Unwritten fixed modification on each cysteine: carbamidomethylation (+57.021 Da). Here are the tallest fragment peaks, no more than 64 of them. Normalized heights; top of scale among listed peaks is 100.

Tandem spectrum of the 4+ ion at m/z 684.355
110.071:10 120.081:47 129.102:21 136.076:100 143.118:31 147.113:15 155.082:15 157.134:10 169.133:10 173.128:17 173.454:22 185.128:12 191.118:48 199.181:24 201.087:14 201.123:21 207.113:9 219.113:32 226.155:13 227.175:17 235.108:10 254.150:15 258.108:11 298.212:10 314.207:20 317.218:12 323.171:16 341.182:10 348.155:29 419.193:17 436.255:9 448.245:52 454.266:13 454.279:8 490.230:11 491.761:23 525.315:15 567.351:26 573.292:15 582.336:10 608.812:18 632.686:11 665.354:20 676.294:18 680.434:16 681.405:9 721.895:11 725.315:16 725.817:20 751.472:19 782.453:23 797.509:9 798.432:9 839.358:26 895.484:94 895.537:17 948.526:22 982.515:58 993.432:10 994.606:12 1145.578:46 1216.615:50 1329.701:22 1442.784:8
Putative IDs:
1. AFEAAEGYPGVSLIIAYSPCIAHGIK | 99%
Chemical formula: C126H192N30O36S | Theoretical neutral mass: 2733.3836 Da | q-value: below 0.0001 | Observed mass: 2733.391 Da
Peak assignments: imm H at 110.071, imm F at 120.081, y1-18 at 129.102, imm Y at 136.076, y1 at 147.113, int PG at 155.082, int IA-28 at 157.134, int SL-28 at 173.128, int IA at 185.128, a2 at 191.118, int LI-28 at 199.181, int EA at 201.087, int SL at 201.123, int AY-28 at 207.113, b2 at 219.113, int LI at 227.175, int AY at 235.108, int PGV at 254.150, int AEG at 258.108, int IIA at 298.212, int SLI at 314.207, y3 at 317.218, int PGVS at 341.182, b3 at 348.155, b4 at 419.193, y8^2+ at 448.245, int PGVSL at 454.266, y4 at 454.279, b5 at 490.230, y9^2+ at 491.761, y5 at 525.315, int PGVSLI at 567.351, y10^2+ at 573.292, y11^2+ at 608.812, y18^3+ at 632.686, y12^2+ at 665.354, b7 at 676.294, y13^2+ at 721.895, y7 at 798.432, b8 at 839.358, y8 at 895.484, y18^2+ at 948.526, y9 at 982.515, b10 at 993.432, y10 at 1145.578, y11 at 1216.615, y12 at 1329.701, y13 at 1442.784
Probably co-isolated: GIPVGWHEGENMSAATVVLTVLHAGGK (4+), giving y6 at 582.336, y7 at 681.405, y8 at 782.453, y9 at 895.537, y10 at 994.606

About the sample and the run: Species listed for the study: Sulfurospirillum multivorans and Sulfurospirillum cavolei NBRC 109482. Recorded for this sample: material: cells; extract: crude extract, short SDS gel cleanup. Digested with trypsin. MS/MS on Orbitrap Fusion, fragmentation by HCD.